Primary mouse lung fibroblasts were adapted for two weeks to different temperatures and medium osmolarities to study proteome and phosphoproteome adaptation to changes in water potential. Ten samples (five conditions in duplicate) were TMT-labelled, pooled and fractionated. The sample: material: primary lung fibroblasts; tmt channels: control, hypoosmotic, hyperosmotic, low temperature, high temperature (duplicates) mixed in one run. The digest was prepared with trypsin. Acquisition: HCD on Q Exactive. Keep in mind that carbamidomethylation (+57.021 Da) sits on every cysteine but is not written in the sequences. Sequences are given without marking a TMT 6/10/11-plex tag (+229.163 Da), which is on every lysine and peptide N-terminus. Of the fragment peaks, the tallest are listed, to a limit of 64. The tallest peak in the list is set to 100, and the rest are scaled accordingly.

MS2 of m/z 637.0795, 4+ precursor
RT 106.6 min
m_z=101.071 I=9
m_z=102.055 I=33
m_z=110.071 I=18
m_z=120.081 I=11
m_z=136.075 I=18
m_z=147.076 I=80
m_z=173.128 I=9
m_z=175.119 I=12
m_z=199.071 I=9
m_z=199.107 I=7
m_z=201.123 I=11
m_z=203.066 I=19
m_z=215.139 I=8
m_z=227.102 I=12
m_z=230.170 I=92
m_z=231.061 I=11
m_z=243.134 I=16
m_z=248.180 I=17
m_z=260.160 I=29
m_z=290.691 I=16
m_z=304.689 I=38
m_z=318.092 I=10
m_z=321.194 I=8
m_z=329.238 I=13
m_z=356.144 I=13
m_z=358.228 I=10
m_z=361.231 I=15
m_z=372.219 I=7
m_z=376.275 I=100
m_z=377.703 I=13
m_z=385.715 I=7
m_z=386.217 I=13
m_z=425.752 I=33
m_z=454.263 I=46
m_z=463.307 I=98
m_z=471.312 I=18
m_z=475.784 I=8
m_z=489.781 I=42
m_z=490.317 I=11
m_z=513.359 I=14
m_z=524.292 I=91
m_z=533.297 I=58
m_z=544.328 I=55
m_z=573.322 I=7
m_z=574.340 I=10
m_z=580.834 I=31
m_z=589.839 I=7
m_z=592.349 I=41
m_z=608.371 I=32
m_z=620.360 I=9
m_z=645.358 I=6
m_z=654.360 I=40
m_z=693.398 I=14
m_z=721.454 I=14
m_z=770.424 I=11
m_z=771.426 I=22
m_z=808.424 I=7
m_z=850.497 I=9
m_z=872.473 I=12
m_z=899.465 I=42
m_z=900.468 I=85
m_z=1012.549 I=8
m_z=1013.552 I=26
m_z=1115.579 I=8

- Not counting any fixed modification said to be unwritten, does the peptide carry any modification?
  No modifications to list.

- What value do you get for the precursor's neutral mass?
  Applying (m/z − 1.00728) × 4 yields 2544.289 Da.

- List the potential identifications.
  QLHIEGASLELSDDDTESK, 99%

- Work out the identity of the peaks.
  376.275 y1+ | 463.307 y2+ | 592.349 y3+ | 693.398 y4+ | 808.424 y5+ | 358.228 b1+ | 471.312 b2+ | 608.371 b3+ | 304.689 b3++ | 721.454 b4+ | 361.231 b4++ | 850.497 b5+ | 425.752 b5++ | 454.263 b6++ | 489.781 b7++ | 533.297 b8++ | 589.839 b9++ | 654.360 b10++ | 574.340 y3-H2O+ | 524.292 b8-H2O++ | 580.834 b9-H2O++ | 645.358 b10-H2O++ | 173.128 int(SL-CO) | 201.123 int(SL) | 203.066 int(SD) | 215.139 int(IE-CO) | 231.061 int(DD) | 243.134 int(IE) | 318.092 int(SDD) | 101.071 imm(Q) | 102.055 imm(E) | 110.071 imm(H) | 230.170 cleaved tag

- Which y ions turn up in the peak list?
  y1, y2, y3, y4 and y5.